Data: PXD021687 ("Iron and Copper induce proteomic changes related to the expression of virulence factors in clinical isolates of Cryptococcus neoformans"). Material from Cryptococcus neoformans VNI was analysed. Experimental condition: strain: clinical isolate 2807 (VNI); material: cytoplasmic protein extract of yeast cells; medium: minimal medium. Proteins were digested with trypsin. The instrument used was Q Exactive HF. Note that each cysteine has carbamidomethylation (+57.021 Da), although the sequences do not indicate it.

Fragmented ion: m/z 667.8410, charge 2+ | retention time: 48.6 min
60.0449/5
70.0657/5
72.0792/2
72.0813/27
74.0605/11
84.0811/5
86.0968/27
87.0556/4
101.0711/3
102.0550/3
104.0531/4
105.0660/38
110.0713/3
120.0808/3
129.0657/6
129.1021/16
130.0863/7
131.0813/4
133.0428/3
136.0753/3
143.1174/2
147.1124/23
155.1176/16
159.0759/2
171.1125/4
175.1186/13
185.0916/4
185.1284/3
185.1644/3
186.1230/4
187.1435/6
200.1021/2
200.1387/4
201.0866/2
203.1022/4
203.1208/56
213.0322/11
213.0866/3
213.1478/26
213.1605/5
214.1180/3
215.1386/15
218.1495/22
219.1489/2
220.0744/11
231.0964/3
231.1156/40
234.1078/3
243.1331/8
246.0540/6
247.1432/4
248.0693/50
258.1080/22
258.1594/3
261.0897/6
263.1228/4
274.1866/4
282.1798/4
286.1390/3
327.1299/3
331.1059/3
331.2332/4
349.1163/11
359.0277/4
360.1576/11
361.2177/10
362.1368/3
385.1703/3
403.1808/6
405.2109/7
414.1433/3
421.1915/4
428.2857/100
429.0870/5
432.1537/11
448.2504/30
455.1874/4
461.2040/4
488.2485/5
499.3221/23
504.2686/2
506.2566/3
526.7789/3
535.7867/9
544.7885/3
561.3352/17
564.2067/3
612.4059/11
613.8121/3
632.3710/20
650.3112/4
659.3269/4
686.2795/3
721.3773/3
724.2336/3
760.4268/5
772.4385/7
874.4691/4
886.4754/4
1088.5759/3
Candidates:
* VMETNQALSSVR [secure]
PTMs: none; Formula: C54H95N17O20S; Error: +1.1 ppm; Bond coverage: 10 of 11; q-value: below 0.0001; From protein: Pre-mRNA-processing factor 19 (CNAG_01733, J9W1J2); Location: 170-181; Observed mass: 1333.667 Da; Order not shown by the fragments: V1-M2
Matched peaks: y1 = 175.1186; y2 = 274.1866; y3 = 361.2177; y4 = 448.2504; y5 = 561.3352; y6 = 632.3710; y7 = 760.4268; y8 = 874.4691; b2 = 231.1156; b3 = 360.1576; b4 = 461.2040; b6-NH3 = 686.2795; a2 = 203.1208; p-NH3 2+ = 659.3269; internal MET = 362.1368; S immonium = 60.0449; V immonium = 72.0813; T immonium = 74.0605; L/I immonium = 86.0968; N immonium = 87.0556; Q immonium = 101.0711; E immonium = 102.0550; M immonium = 104.0531